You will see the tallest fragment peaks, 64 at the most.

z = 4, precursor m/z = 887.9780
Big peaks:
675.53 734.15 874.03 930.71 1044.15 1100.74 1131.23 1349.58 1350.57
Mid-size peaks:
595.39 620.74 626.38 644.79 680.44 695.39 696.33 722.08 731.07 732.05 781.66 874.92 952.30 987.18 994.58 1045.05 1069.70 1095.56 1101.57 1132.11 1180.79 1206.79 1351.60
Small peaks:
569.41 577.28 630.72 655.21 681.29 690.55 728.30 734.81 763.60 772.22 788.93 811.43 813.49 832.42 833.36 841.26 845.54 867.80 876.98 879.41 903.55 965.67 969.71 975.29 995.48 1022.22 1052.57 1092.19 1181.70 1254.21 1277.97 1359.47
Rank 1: (+229.16)-IPADQGIAGHVATTGQILNIPDAYAHPLFYR
Confidence: confident
Modified residues: a TMT 6/10/11-plex tag on the N-terminus
Chemical formula: C160[13C]4H251N42[15N]O45
Peaks accounted for:
* 569.41 = y9++
* 595.39 = b10++
* 626.38 = b4
* 644.79 = b11++ or y16+++
* 675.53 = y11++
* 680.44 = b12++
* 695.39 = y5
* 696.33 = y5 isotope
* 731.07 = b13++ or y19+++
* 732.05 = y12++
* 781.66 = b14++ or y21-H2O+++
* 788.93 = y13++
* 811.43 = b6
* 832.42 = y6
* 845.54 = y14++
* 874.03 = b16++
* 903.55 = y7
* 930.71 = b17++
* 952.30 = b26+++
* 975.29 = y27+++
* 987.18 = b18++
* 994.58 = y17++
* 1044.15 = b19++
* 1052.57 = b9
* 1069.70 = y30+++
* 1095.56 = y19++
* 1100.74 = b20++
* 1131.23 = y20++
* 1180.79 = y21++
* 1206.79 = b22++
* 1277.97 = y23++
* 1349.58 = y11
* 1350.57 = y11 isotope
* 1359.47 = b25++

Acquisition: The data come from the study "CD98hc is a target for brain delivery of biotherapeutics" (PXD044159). The sample was sourced from Homo sapiens. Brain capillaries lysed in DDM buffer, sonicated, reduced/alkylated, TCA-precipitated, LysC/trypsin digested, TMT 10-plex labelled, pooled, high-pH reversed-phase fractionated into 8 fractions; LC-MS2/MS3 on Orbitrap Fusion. The proteins had been digested by trypsin. Instrument: Orbitrap Fusion, CID. Expect fragment mass errors of up to 0.5 m/z.